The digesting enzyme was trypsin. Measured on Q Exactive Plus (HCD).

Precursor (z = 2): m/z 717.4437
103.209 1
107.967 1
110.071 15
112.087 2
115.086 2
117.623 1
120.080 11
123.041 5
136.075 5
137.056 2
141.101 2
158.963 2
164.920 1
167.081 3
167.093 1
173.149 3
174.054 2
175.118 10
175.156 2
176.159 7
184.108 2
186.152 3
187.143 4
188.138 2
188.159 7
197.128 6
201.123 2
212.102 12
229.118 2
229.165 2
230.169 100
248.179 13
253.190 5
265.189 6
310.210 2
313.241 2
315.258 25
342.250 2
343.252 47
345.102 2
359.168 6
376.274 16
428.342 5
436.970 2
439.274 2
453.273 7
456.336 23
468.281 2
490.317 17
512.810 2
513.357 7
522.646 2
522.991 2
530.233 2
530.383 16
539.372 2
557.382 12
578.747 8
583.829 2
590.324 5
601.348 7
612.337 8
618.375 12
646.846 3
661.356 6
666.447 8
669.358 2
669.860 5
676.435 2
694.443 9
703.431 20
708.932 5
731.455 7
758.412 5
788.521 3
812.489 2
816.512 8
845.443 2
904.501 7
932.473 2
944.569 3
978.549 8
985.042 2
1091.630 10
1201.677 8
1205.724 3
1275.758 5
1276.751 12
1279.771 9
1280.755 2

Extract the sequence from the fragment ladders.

In neutral form, the 2+ precursor at m/z 717.4437 has a mass of 1432.873 Da.

The y-ion series, read from the C-terminus, with a start of 19.018 (water plus a proton):
y1 376.274: +357.256 = K(+229.16)
y2 490.317: +114.043 = N
y3 618.375: +128.058 = Q
y4 731.455: +113.080 = L/I
y ion 978.549: +247.094 = a stretch of undetermined residues
y ion 1091.630: +113.081 = L/I
Delta mass, final y ion to intact peptide (MH+): 342.25 = L/I with the terminal +229.16

From the N-terminus, the b series, with one proton (1.007) as its origin:
b1 343.252: +342.245 = L/I with the terminal +229.16
b2 456.336: +113.084 = L/I
b3 513.357: +57.021 = G
b4 703.431: +190.074 = W(+3.99)
b5 816.512: +113.081 = L/I
b6 944.569: +128.057 = Q
End of the b ladder to MH+ - H2O: 471.30 = a gap (could be K(+229.16) + N, in either order)

The match is [TMT6plex]-LLGW[Trp->Kynurenin]IQNK[TMT6plex] (calculated mass 1432.881 Da). Note that the steps do not separate L from I.

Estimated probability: 90%
Peaks accounted for:
ion	m/z
cleaved tag	230.169
a1	315.258
b1	343.252
y1	376.274
a2	428.342
b2	456.336
y2	490.317
b3	513.357
y3-NH3	601.348
y3	618.375
b4	703.431
precursor-NH3²⁺	708.932
y4	731.455
a5	788.521
b5	816.512
y5-NH3	904.501
b6	944.569
y6	978.549
y7	1091.630